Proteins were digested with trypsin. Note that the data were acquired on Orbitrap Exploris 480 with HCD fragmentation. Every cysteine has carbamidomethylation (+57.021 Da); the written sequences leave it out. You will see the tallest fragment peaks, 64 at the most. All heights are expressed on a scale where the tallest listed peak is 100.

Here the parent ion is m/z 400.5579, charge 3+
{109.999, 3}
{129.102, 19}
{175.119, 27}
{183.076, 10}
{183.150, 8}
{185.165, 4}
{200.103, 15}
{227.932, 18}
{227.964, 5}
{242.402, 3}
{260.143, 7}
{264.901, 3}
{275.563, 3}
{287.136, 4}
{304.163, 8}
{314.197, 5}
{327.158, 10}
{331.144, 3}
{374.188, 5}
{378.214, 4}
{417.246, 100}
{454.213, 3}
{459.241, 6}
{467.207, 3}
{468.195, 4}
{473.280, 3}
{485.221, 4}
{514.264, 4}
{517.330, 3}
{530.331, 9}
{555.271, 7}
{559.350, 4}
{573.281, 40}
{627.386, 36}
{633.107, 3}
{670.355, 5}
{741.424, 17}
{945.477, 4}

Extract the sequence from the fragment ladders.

For precursor m/z 400.5579 and charge 3+: neutral mass 1198.652 Da.

The y-ion series, read from the C-terminus, with a start of 19.018 (water plus a proton):
y1 175.119: +156.101 = R
y2 304.163: +129.044 = E
y3 417.246: +113.083 = L/I
y4 530.331: +113.085 = L/I
y5 627.386: +97.055 = P
y6 741.424: +114.038 = N
From the last y ion to the whole peptide (MH+): 458.24 = a gap that this step does not resolve

b series | from N-terminus | start H+ (1.007):
b2 200.103: +199.096 = a gap consistent with A + Q
b3 331.144: +131.041 = M
b4 459.241: +128.097 = K
b5 573.281: +114.040 = N

That gives <199.096>MKNPLLER; these steps do not settle the rest. Any L could be I.

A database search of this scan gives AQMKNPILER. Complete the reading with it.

AQ weighs 199.096, for the gap of 199.096.
Its calculated mass is 1198.649 Da, and the precursor gives 1198.652.

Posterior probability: 99%
What each peak is: 175.119 (y1), 304.163 (y2), 417.246 (y3), 530.331 (y4), 627.386 (y5), 314.197 (y5^2), 741.424 (y6), 200.103 (b2), 331.144 (b3), 459.241 (b4), 573.281 (b5), 287.136 (y2-NH3), 183.076 (b2-NH3), 555.271 (b5-H2O), 327.158 (b6-NH3^2), 260.143 (int MK), 374.188 (int MKN)